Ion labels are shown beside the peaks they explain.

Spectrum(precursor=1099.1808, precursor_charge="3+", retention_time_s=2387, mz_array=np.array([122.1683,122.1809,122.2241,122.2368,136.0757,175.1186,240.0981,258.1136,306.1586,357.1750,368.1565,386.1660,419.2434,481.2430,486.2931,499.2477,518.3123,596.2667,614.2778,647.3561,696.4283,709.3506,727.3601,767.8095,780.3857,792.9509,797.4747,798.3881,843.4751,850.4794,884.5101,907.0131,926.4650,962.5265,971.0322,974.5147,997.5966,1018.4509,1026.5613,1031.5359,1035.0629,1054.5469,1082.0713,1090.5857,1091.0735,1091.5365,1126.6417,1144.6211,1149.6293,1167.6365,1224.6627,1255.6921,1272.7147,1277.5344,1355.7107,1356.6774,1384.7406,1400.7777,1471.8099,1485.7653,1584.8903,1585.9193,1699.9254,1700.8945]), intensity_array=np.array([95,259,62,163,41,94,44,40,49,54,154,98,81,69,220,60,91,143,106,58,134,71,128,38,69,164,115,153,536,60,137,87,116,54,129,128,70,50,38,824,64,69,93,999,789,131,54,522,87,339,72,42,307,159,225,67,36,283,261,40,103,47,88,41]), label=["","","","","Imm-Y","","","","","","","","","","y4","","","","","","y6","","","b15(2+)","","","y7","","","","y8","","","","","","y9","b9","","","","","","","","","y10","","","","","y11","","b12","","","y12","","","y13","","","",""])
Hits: {"AAFANGHWYGSDPGCYLTEEEISTPLPEIK": "90%"}
PTMs: none
Molecular formula: C149H215N35O48S
Calculated mass: 3294.5179 Da
Precursor error: +0.8 ppm
From protein: Pre-heme d1 synthase (Amuc_0791, B2UQ90)
Measured neutral mass: 3294.521 Da
Order not fixed by the main ion series: A1-Y9, G10-D12, P13-C15, Y16-L17, P25-L26, P27-K30
Likely interfering peptide: EQQLDLAQKIGMPVEVIMR/2 at m/z 1099.59, with y1 175.1186, y2 306.1586, b3 386.1660, y3 419.2434, b4 499.2477, y4 518.3123, b5 614.2778, y5 647.3561, b6 727.3601, y7 843.4751, b8 926.4650, y8 974.5147, y9 1031.5359, b9 1054.5469, y10 1144.6211, b10 1167.6365, b11 1224.6627, y11 1272.7147, y12 1400.7777, y13 1471.8099, y14 1584.8903, y15 1699.9254

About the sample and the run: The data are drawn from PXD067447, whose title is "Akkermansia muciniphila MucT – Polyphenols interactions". The sample originates from Akkermansia muciniphila ATCC BAA-835. Experimental condition: strain: MucT (ATCC BAA-835); material: cells; medium: basal medium; treatment: vehicle control; time: 12 h. The digesting enzyme was trypsin. Instrument: Orbitrap Exploris 480; fragmentation: HCD.